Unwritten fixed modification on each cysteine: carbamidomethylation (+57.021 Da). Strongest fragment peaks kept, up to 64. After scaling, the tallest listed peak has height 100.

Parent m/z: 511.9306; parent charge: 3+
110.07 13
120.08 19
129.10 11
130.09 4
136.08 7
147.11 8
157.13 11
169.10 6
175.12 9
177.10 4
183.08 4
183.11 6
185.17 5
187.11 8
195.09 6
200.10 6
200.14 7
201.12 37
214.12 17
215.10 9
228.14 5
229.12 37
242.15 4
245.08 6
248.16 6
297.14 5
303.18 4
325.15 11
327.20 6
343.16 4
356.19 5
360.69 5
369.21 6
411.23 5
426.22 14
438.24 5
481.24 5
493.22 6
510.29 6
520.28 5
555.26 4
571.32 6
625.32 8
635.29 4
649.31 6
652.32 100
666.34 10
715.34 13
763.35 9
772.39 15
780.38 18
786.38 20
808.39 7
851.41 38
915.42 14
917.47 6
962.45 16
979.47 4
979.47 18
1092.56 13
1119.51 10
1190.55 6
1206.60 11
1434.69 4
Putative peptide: VEVNLQAQPEHNR (firm, 99%)
Chemical formula: C64H104N22O22 | Calculated mass: 1532.7696 Da | Explained intensity: 58% | Protein match: Cyclic pyranopterin monophosphate synthase (moaC, A0A7H8UJ11) | Location: 84-96 | Observed mass: 1532.770 Da
Peak labels:
- y5+, 652.32
- y7+, 851.41
- b2+, 229.12
- a2+, 201.12
- y6+, 780.38
- y8+, 979.47
- internal-VN, 214.12
- y8-NH3+, 962.45
- y3+, 426.22
- y9+, 1092.56
- imm. H, 110.07
- internal-EVN-H2O, 325.15
- y10+, 1206.60
- y6-NH3+, 763.35
- y1+, 175.12
- internal-NL-CO, 200.14
- internal-QA, 200.10
- internal-VNL, 327.20
- y8-H2O++, 481.24
- internal-NLQ, 356.19
- internal-NL, 228.14
- y4+, 555.26
- y5-NH3+, 635.29
- internal-LQ, 242.15
- internal-EVN, 343.16

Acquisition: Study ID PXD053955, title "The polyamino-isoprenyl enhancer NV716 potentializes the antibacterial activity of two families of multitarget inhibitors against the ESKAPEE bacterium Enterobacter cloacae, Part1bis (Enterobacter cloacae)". The sample derives from Enterobacter cloacae. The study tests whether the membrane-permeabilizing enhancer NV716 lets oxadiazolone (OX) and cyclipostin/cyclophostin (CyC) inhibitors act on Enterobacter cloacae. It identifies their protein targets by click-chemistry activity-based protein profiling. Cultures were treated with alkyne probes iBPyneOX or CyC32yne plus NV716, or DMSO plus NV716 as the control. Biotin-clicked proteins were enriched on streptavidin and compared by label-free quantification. The sample: strain: ATCC 23355; material: cell lysate; extract: streptavidin enrichment of click-labelled proteins. Peptides were generated by digestion with trypsin. Measurements were performed with Q Exactive Plus as the instrument. The peak lists were processed by MaxQuant, which moves fragments of known charge to their 1+ m/z.